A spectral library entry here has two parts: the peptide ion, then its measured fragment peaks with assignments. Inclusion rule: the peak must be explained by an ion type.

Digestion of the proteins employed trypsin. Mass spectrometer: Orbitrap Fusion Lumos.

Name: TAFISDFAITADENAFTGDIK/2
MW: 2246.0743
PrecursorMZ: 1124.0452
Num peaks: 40
120.0805 894 imm F
145.0967 152 a2
147.1128 101 y1
173.0915 457 b2
219.1125 150 int(AF)
233.1644 296 int(FI-CO)
260.1960 299 y2
261.1587 107 int(FI)
274.1031 114 int(TGD)
302.1483 76 b3-H2O
316.1505 66 int(ISD)
320.1592 999 b3
332.1958 62 int(AFI)
334.1369 89 int(DFA)
348.1924 66 int(FIS)
350.1329 150 int(SDF)
359.1183 65 int(DEN)
375.2223 75 y3
421.1708 278 int(SDFA)
430.1541 90 int(ADEN)
432.2426 383 y4
463.2183 126 int(FISD)
533.2922 469 y5
617.2894 148 b6-H2O
635.2980 149 b6
680.3589 336 y6
751.3989 183 y7
764.3610 67 b7-H2O
782.3655 90 b7
835.3992 95 b8-H2O
853.4092 96 b8
865.4380 221 y8
994.4787 275 y9
1109.5038 339 y10
1180.5442 260 y11
1263.5887 94 y12-H2O
1281.5911 794 y12
1394.6765 358 y13
1465.7189 200 y14
1612.7661 133 y15
Confidence in the match: confident, 99%

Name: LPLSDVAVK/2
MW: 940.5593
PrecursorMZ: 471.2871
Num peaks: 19
129.1020 273 y1-H2O
130.0860 100 y1-NH3
147.1125 222 y1
183.1489 329 a2
211.1439 223 b2
246.1799 46 y2
298.1747 35 int(PLS)
316.1502 42 int(LSD)
317.2168 56 y3
373.1706 62 int(SDVA)
405.7379 61 y8-H2O 2+
413.2046 93 int(PLSD)
414.7438 999 y8 2+
416.2854 62 y4
512.2675 43 int(PLSDV)
583.3074 89 int(PLSDVA)
618.3431 638 y6
731.4278 496 y7
828.4818 276 y8
Confidence in the match: confident, 98%

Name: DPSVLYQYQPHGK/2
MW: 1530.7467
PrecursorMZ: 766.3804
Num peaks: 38
101.0704 39 imm Q
136.0753 60 imm Y
185.0917 258 a2
187.1075 53 y2-NH3
195.0749 78 b2-H2O
204.1337 128 y2
207.1237 49 int(PH-CO)
213.0865 177 b2
235.1188 180 int(PH)
266.1498 98 int(PSV-H2O)
277.1534 38 int(LY)
282.1080 992 b3-H2O
284.1604 131 int(PSV)
292.1302 135 int(YQ)
300.1184 464 b3
341.1919 152 y3
371.1900 83 a4
381.1761 535 b4-H2O
397.2448 78 int(PSVL)
399.1866 194 b4
405.2120 54 int(LYQ)
420.2365 298 y4-H2O
438.2450 999 y4
484.2781 41 a5
494.2581 35 b5-H2O
512.2715 254 b5
549.2785 140 y5-NH3
566.3013 94 y5
675.3350 59 b6
729.3663 328 y6
840.4050 207 y7-NH3
857.4238 204 y7
1003.4601 32 y8-NH3
1020.4882 755 y8
1116.5439 47 y9-NH3
1133.5695 688 y9
1232.6484 86 y10
1319.6692 79 y11
Confidence in the match: confident, 99%

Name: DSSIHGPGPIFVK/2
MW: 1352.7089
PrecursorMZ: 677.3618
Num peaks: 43
110.0711 346 imm H
120.0806 288 imm F
129.1020 193 y1-H2O
130.0859 148 y1-NH3
147.1125 335 y1
175.0710 28 a2
185.0554 26 b2-H2O
195.0872 86 int(HG)
203.0655 32 b2
228.1706 31 y2-H2O
246.1806 211 y2
272.0870 303 b3-H2O
290.0973 90 b3
358.2125 21 int(PIF)
365.2174 52 int(PGPI)
385.1703 70 b4-H2O
393.2472 238 y3
512.2474 105 a5
522.2286 30 b5-H2O
540.2399 197 b5
579.2554 29 b6-H2O
597.2612 216 b6
603.3859 64 y5
611.3536 49 int(PGPIFV)
660.4083 62 y6
668.8520 48 precursor-NH3 2+
751.3356 210 b8
757.4594 350 y7
814.4803 830 y8
830.3735 38 b9-H2O
848.3902 180 b9
933.4778 315 a10
943.4579 22 b10-H2O
951.5391 999 y9
961.4713 525 b10
1064.6263 47 y10
1080.5447 126 a11
1090.5226 41 b11-H2O
1108.5385 413 b11
1151.6523 55 y11
1179.6115 53 a12
1207.6064 59 b12
1238.6871 74 y12
Confidence in the match: confident, 99%

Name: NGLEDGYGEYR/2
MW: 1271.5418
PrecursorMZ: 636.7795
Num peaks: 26
102.0548 48 imm E
136.0754 557 imm Y
143.1171 69 int(GL-CO)
144.0758 123 a2
158.0923 37 y1-NH3
171.1119 35 int(GL)
172.0712 431 b2
175.1185 207 y1
215.1381 44 int(LE-CO)
243.1337 39 int(LE)
265.1179 167 int(EY-CO)
267.1476 147 b3-H2O
268.1259 85 b3-NH3
285.1548 362 b3
293.1120 193 int(EY)
321.1554 46 y2-NH3
338.1810 261 y2
524.2446 274 y4
687.3079 126 y5
744.3300 804 y6
859.3563 710 y7
970.3879 154 y8-H2O
971.3785 98 y8-NH3
988.3976 999 y8
1101.4838 118 y9
1158.4967 58 y10
Confidence in the match: confident, 99%

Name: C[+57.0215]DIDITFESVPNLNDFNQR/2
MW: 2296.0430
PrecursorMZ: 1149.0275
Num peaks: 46
120.0800 20 imm F
133.0429 40 a1
175.1184 41 y1
201.1227 29 int(DI-CO)
212.1025 21 int(PN)
221.1273 22 int(TF-CO)
229.1181 39 int(DI)
248.0692 13 a2
249.1228 26 int(TF)
276.0639 289 b2
277.1172 15 int(FE)
286.1508 12 y2-NH3
303.1760 22 y2
312.1537 34 int(DIT-H2O)
325.1852 12 int(PNL)
330.1656 39 int(DIT)
361.1540 51 a3
378.1624 13 int(TFE)
389.1479 153 b3
400.1928 24 y3-NH3
417.2215 29 y3
439.2270 15 int(PNLN)
486.1667 34 b4-H2O
504.1740 384 b4
554.2532 25 int(PNLND)
564.2869 217 y4
589.2629 28 a5
617.2597 28 b5
662.2922 12 y5-NH3
679.3146 32 y5
700.2944 24 b6-H2O
718.3129 18 b6
793.3533 52 y6
906.4461 29 y7
1003.4659 12 y8-NH3
1020.4777 27 y8
1099.5249 13 y9-H2O
1100.5114 102 y9-NH3
1117.5359 999 y9
1216.5959 93 y10
1303.6405 94 y11
1415.6377 13 y12-NH3
1432.6814 143 y12
1562.7239 13 y13-NH3
1579.7432 124 y13
1680.7892 159 y14
Confidence in the match: confident, 99%